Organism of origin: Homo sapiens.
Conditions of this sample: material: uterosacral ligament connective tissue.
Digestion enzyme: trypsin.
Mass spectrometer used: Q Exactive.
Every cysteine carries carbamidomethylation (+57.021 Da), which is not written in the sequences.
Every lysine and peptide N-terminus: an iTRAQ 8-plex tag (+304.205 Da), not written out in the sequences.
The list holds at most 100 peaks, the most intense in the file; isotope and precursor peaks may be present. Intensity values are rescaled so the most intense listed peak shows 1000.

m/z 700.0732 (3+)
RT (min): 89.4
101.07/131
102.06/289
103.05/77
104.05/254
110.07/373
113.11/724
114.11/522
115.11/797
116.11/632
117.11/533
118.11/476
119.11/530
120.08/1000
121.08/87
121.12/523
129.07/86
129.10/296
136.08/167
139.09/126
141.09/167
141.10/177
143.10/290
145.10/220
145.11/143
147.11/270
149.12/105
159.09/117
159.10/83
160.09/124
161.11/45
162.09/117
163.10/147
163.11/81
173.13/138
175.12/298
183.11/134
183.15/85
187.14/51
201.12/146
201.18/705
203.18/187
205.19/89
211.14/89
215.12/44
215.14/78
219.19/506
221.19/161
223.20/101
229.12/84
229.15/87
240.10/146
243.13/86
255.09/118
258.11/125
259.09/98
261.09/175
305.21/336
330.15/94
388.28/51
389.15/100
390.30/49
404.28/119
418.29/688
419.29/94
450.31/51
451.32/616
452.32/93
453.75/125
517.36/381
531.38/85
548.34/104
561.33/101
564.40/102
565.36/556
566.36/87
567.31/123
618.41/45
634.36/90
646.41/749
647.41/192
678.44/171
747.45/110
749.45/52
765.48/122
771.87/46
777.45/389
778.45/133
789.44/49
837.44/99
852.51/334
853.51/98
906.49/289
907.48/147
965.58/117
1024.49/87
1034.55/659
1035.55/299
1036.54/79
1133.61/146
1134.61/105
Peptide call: LVEMEQVLSSLNK
Confidence: high
Chemical formula: C78[13C]14H160N22[15N]2O28S | Monoisotopic mass: 2097.1965 Da | Intensity explained: 56% | Bonds covered: 12 of 12 | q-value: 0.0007 | Source protein: ABC-type organic anion transporter ABCA8 (ABCA8, O94911) | Position in protein: 818-830 | Organism: Homo sapiens
Assigned peaks: 115.11 reporter ion, 646.41 b3, 113.11 reporter ion, 418.29 b1, 1034.55 b6, 116.11 reporter ion, 451.32 y1, 565.36 y2, 117.11 reporter ion, 119.11 reporter ion, 121.12 reporter ion, 114.11 reporter ion, 118.11 reporter ion, 777.45 b4, 517.36 b2, 305.21 whole tag, 852.51 y5, 1035.55 b6 iso1, 102.06 immonium E, 906.49 b5, 104.05 immonium M, 647.41 b3 iso1, 678.44 y3, 1133.61 b7, 778.45 b4 iso1, 101.07 immonium Q, 765.48 y4, 965.58 y6, 1134.61 b7 iso1, 548.34 y2-NH3, 389.15 int MEQ, 853.51 y5 iso1, 419.29 b1 iso1, 452.32 y1 iso1, 566.36 y2 iso1, 749.45 a4, 390.30 a1, 618.41 a3